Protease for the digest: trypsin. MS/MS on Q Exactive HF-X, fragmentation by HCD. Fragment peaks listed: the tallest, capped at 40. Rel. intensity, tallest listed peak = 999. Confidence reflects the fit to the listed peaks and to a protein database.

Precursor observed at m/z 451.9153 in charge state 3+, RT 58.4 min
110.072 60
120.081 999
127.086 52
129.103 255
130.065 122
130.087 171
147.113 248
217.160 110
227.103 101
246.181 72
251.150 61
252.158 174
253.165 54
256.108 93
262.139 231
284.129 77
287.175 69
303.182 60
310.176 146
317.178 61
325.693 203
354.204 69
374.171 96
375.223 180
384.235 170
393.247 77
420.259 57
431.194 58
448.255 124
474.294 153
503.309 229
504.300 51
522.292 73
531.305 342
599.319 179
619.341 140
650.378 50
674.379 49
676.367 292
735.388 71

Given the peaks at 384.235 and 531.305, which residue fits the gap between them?
Between the peaks lies a gap of 147.070, matching phenylalanine (F), for which the residue mass is 147.068.

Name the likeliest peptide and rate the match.
LRNFFGPEFVK
Estimated confidence: 0.99

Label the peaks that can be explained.
120.081 is imm(F), 127.086 is b2-NH3++, 129.103 is y1-H2O, 130.087 is y1-NH3, 147.113 is y1, 227.103 is int PE, 246.181 is y2, 253.165 is b2-NH3, 310.176 is y5++, 374.171 is int PEF, 384.235 is b3, 393.247 is y3, 431.194 is int FGPE, 503.309 is a4, 522.292 is y4, 531.305 is b4, 619.341 is y5, 676.367 is y6, 735.388 is b6

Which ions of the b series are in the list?
b3, b4 and b6.